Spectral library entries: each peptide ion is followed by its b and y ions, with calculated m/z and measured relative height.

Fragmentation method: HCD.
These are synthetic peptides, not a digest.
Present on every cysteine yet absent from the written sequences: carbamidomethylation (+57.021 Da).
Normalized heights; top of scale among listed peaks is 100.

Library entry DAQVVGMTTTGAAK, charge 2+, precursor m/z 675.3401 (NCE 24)
147.113;2 <y1>
187.071;7 <b2>
218.150;3 <y2>
289.187;1 <y3>
315.130;44 <b3>
346.208;3 <y4>
414.198;55 <b4>
447.256;3 <y5>
513.267;23 <b5>
548.304;5 <y6>
570.288;6 <b6>
582.308;6 <y12^2>
649.352;12 <y7>
701.329;4 <b7>
780.392;12 <y8>
837.413;100 <y9>
936.482;80 <y10>
1035.550;29 <y11>

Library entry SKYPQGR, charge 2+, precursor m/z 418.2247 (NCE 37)
175.119;14 <y1>
216.134;25 <b2>
229.130;8 <y4^2>
232.140;5 <y2>
360.199;7 <y3>
379.198;13 <b3>
457.252;100 <y4>
620.315;53 <y5>

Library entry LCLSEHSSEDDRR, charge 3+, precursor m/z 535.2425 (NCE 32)
166.114;5 <y2^2>
175.119;7 <y1>
223.627;9 <y3^2>
274.122;22 <b2>
331.220;12 <y2>
387.206;2 <b3>
432.694;3 <y7^2>
446.247;3 <y3>
501.223;13 <y8^2>
565.745;6 <y9^2>
609.261;53 <y10^2>
665.803;100 <y11^2>
745.818;61 <y12^2>
864.381;1 <y7>
1158.473;1 <b10>

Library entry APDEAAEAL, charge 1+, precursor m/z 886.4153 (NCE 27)
169.097;3 <b2>
203.139;2 <y2>
284.124;7 <b3>
413.167;51 <b4>
474.256;2 <y5>
484.204;62 <b5>
555.241;52 <b6>
684.284;100 <b7>
755.321;69 <b8>
815.378;7 <y8>

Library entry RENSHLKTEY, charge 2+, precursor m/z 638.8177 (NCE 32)
312.646;35 <b5^2>
369.188;22 <b6^2>
412.171;12 <y3>
433.236;90 <b7^2>
483.759;75 <b8^2>
487.226;9 <b4>
540.266;34 <y4>
548.281;100 <b9^2>
624.285;67 <b5>
653.350;11 <y5>
737.369;91 <b6>
865.464;57 <b7>

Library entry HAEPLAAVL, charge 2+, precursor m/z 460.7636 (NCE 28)
132.102;12 <y1>
209.103;3 <b2>
231.170;12 <y2>
274.645;2 <b5^2>
310.164;12 <b6^2>
338.146;10 <b3>
345.682;5 <b7^2>
435.199;2 <b4>
548.283;12 <b5>
619.320;48 <b6>
690.357;100 <b7>
789.425;13 <b8>

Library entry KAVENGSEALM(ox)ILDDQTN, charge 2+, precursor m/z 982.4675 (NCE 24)
133.061;9 <y1>
200.139;4 <b2>
234.108;48 <y2>
299.208;17 <b3>
362.167;19 <y3>
428.250;17 <b4>
477.194;17 <y4>
542.293;6 <b5>
573.777;22 <b11^2>
592.221;33 <y5>
599.315;4 <b6>
630.319;20 <b12^2>
686.347;17 <b7>
686.861;13 <b13^2>
705.305;50 <y6>
744.374;7 <b14^2>
801.888;15 <b15^2>
815.389;30 <b8>
818.389;33 <y7>
865.917;30 <b16^2>
886.427;31 <b9>
916.441;100 <b17^2>
965.424;37 <y8>
999.511;56 <b10>
1078.509;11 <y9>
1146.546;48 <b11>
1149.546;7 <y10>
1259.630;56 <b12>
1278.588;2 <y11>
1372.714;35 <b13>
1487.741;9 <b14>

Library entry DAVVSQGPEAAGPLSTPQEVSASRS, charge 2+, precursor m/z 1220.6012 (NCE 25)
187.071;6 <b2>
262.151;8 <y2>
286.140;37 <b3>
349.183;19 <y3>
385.208;26 <b4>
420.220;13 <y4>
472.240;8 <b5>
507.252;59 <y5>
600.299;10 <b6>
606.321;14 <y6>
657.320;26 <b7>
708.360;2 <y14^2>
735.363;8 <y7>
779.397;2 <y16^2>
863.422;4 <y8>
883.416;9 <b9>
892.445;19 <y18^2>
920.955;32 <y19^2>
954.453;22 <b10>
960.474;100 <y9>
984.985;22 <y20^2>
1025.490;35 <b11>
1028.501;44 <y21^2>
1061.522;28 <y10>
1078.035;15 <y22^2>
1082.511;13 <b12>
1127.569;3 <y23^2>
1148.554;24 <y11>
1168.080;4 <b24^2>
1292.648;7 <b14>
1358.691;19 <y13>
1379.680;3 <b15>
1415.713;37 <y14>
1480.728;4 <b16>
1486.750;12 <y15>
1557.787;3 <y16>

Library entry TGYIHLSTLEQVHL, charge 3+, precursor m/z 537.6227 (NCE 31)
132.102;65 <y1>
159.076;38 <b2>
269.161;100 <y2>
286.645;9 <b5^2>
368.229;18 <y3>
496.288;19 <y4>
572.283;15 <b5>
588.822;59 <y10^2>
625.330;59 <y5>
645.364;19 <y11^2>
685.367;12 <b6>
726.896;21 <y12^2>
738.414;18 <y6>
755.407;70 <y13^2>
839.462;25 <y7>
873.446;18 <b8>
926.494;38 <y8>
1039.578;13 <y9>